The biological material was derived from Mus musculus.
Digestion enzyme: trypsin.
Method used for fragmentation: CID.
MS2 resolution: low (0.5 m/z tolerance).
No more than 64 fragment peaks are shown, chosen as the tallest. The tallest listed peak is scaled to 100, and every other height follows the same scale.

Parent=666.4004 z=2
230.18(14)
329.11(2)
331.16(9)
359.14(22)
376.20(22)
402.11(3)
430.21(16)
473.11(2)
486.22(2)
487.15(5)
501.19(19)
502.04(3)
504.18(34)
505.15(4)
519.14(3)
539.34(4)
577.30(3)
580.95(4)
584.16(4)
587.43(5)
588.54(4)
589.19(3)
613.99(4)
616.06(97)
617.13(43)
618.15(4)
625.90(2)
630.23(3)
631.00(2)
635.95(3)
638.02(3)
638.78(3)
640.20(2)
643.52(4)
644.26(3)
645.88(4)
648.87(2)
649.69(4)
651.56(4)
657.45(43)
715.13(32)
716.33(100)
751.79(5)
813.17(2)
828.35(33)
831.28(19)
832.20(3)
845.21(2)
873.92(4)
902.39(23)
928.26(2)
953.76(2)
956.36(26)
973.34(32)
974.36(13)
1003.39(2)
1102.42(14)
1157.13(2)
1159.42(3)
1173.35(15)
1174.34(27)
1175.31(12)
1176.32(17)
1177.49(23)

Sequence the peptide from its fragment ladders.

Precursor: m/z 666.4004; charge: 2+; neutral mass: 1330.786 Da.

Beginning at water plus a proton (19.018), read the y ions from the C-terminus:
y1 376.20: +357.18 = K(+229.16)
y2 504.18: +127.98 = Q
y4 716.33: +212.15 = a gap that could be D + P, or L/I + V
y5 831.28: +114.95 = D
y6 902.39: +71.11 = A
y7 973.34: +70.95 = A
Last y -> MH+ (whole peptide): 358.45 = E with the terminal +229.16

From the N-terminus, the b series, with one proton (1.007) as its origin:
b1 359.14: +358.13 = E with the terminal +229.16
b2 430.21: +71.07 = A
b3 501.19: +70.98 = A
b4 616.06: +114.87 = D
b5 715.13: +99.07 = V
b6 828.35: +113.22 = L/I
b7 956.36: +128.01 = Q
What is left from the last b ion to MH+ less water: 357.42 = K(+229.16)

So the match is [TMT6plex]-EAADVIQK[TMT6plex], and its mass works out to 1330.786 Da. Caveat: nothing in these steps tells L from I.

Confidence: confident
Matched peaks: {"331.16": "a1+", "359.14": "b1+", "376.20": "y1+", "402.11": "a2+", "430.21": "b2+", "473.11": "a3+", "486.22": "y2-H2O+", "501.19": "b3+", "502.04": "b3+ iso1", "504.18": "y2+", "505.15": "y2+ iso1", "616.06": "b4+", "657.45": "precursor-H2O++", "715.13": "b5+", "716.33": "y4+", "828.35": "b6+", "831.28": "y5+", "832.20": "y5+ iso1", "902.39": "y6+", "956.36": "b7+", "973.34": "y7+", "974.36": "y7+ iso1"}